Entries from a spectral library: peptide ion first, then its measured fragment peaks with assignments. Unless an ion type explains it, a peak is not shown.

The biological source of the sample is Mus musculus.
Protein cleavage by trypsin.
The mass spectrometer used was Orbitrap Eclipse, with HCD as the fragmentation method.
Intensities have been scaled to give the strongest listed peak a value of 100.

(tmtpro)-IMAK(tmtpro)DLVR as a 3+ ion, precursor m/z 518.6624
[
#1 158.0924 9 y1-NH3
#2 175.1191 49 y1
#3 257.1611 7 y2-NH3
#4 274.1880 8 y2
#5 305.2148 13 cleaved tag
#6 387.2718 77 y3
#7 390.3036 9 a1
#8 418.2985 28 b1
#9 485.2717 4 y4-NH3
#10 512.6594 4 prec-H2O^3+
#11 526.8441 8 b4^2+
#12 549.3395 10 b2
#13 568.8427 10 y7^2+
#14 584.3567 100 b5^2+
#15 640.8989 42 b6^2+
#16 690.4276 17 b7^2+
#17 934.5948 6 y5
#18 1005.6387 5 y6
#19 1136.6785 15 y7
]
P(correct): 99%

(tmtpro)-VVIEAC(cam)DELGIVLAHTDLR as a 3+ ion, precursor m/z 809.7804
[
#1 110.0714 10 Imm-H
#2 158.0922 6 y1-NH3
#3 175.1192 9 y1
#4 209.1033 11 internal AH
#5 232.0761 8 internal AC(cam)
#6 239.1143 12 internal HT
#7 243.1334 8 internal IE
#8 245.0769 10 internal DE
#9 276.0656 24 internal C(cam)D
#10 288.2033 100 y2
#11 305.2144 7 cleaved tag
#12 376.2888 13 a1
#13 404.2833 46 b1
#14 405.1072 11 internal C(cam)DE
#15 503.3516 93 b2
#16 616.4355 73 b3
#17 624.3113 9 y5-NH3
#18 641.3373 19 y5
#19 712.3751 25 y6
#20 745.4780 70 b4
#21 816.5155 58 b5
#22 825.4581 33 y7
#23 907.5003 9 y8-NH3
#24 924.5252 56 y8
#25 976.5461 16 b6
#26 1091.5710 12 b7
#27 1094.6322 59 y10
#28 1207.7190 14 y11
#29 1220.6158 27 b8
#30 1336.7594 9 y12
#31 1390.7156 12 b10
]
P(correct): 99%

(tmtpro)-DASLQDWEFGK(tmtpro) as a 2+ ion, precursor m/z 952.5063
[
#1 159.0915 5 Imm-W
#2 305.2143 23 cleaved tag
#3 420.2416 56 b1
#4 451.3200 25 y1
#5 463.2843 7 a2
#6 491.2781 18 b2
#7 508.3411 45 y2
#8 550.3157 8 a3
#9 560.2985 6 b3-H2O
#10 578.3102 40 b3
#11 655.4097 54 y3
#12 663.3994 13 a4
#13 691.3945 29 b4
#14 766.4427 6 y4-H2O
#15 784.4522 26 y4
#16 791.4599 6 a5
#17 819.4528 37 b5
#18 916.4697 3 b6-H2O
#19 917.4529 4 b6-NH3
#20 934.4797 100 b6
#21 943.4973 6 prec-H2O^2+
#22 970.5306 59 y5
#23 1085.5575 24 y6
#24 1092.5627 11 a7
#25 1120.5577 25 b7
#26 1196.5886 7 y7-NH3
#27 1213.6156 19 y7
#28 1221.6049 7 a8
#29 1231.5941 4 b8-H2O
#30 1249.6003 53 b8
#31 1326.6985 11 y8
#32 1368.6732 5 a9
#33 1396.6687 19 b9
#34 1413.7290 10 y9
#35 1453.6892 11 b10
#36 1484.7711 18 y10
]
P(correct): 99%